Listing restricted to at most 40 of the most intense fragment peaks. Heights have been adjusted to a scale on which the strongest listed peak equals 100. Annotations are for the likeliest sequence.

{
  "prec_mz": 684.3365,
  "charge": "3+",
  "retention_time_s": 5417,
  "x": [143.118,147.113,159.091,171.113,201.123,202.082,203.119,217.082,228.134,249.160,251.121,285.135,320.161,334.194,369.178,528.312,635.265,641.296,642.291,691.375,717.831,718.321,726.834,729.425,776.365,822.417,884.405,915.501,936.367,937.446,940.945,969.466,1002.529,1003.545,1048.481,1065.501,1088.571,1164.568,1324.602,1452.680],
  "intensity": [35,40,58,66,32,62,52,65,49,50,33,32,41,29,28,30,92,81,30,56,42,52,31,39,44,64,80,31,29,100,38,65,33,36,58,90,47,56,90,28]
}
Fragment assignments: y1 +K = 147.113 | y5 = 528.312 | y6 +Y = 691.375 | y7 +M = 822.417 | y8 +D = 937.446 | y9 +Q = 1065.501 | y10 +V = 1164.568 | y11 +C(+57.02) = 1324.602 | y12(2+) +Q = 726.834 | y13(2+) +V = 776.365 | y15(2+) +SE = 884.405 | y16(2+) +L = 940.945 | y17(2+) +G = 969.466 | b2 +LG = 171.113 | y9-17 = 1048.481 | y12-18(2+) = 717.831 | y12-17(2+) = 718.321 | a2 = 143.118 | internal LS = 201.123 | internal SE = 217.082 | internal VQ = 228.134
Suggested sequence: LGLSEVQC(+57.02)VQDMYN(-17.03)GVKK
Chance of being right: 70%
Other candidates: other - 30%
Measured neutral mass: 2049.988 Da

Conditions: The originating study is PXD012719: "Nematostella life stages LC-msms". The sample was obtained from Nematostella vectensis. Digestion was done with trypsin. The measurements used Q Exactive as the mass spectrometer and HCD for fragmentation.